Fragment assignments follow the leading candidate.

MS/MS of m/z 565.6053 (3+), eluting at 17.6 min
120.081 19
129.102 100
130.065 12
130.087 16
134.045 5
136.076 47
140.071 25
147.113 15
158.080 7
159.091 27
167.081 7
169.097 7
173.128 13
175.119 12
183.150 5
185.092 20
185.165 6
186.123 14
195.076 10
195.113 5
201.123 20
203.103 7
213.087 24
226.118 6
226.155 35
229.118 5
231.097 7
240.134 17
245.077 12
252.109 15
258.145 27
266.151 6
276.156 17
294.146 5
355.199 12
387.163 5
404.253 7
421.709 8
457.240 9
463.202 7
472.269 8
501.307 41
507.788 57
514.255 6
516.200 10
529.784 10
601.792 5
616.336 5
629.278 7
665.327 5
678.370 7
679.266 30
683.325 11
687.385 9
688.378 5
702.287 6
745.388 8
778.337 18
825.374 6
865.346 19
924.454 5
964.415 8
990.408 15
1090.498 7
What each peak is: [(147.11, "y1 +K"), (276.16, "y2 +E"), (404.25, "y3 +K"), (501.31, "y4 +P"), (687.39, "y5 +W"), (601.79, "y9 2+"), (683.33, "y10 2+ +Y"), (231.10, "b2 +ET"), (129.10, "y1-H2O"), (130.09, "y1-NH3"), (258.15, "y2-H2O"), (213.09, "b2-H2O"), (990.41, "b8-H2O"), (203.10, "a2"), (355.20, "internal-PKE"), (387.16, "internal-RDD"), (136.08, "immonium Y"), (159.09, "immonium W")]
Leading candidate: ETVYERDDWPKEK, 99%
Mods: none; Molecular formula: C75H111N19O26; Error: -0.4 ppm; Bond coverage: 8 of 12; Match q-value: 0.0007; Neutral mass: 1693.794 Da; Order not shown by the fragments: E1-T2, E5-D8

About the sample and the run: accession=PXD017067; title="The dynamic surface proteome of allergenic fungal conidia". Sample details: organism: Alternaria alternata; material: resting conidia. Protein digestion was performed with trypsin. The experiment used Q Exactive as its mass spectrometer.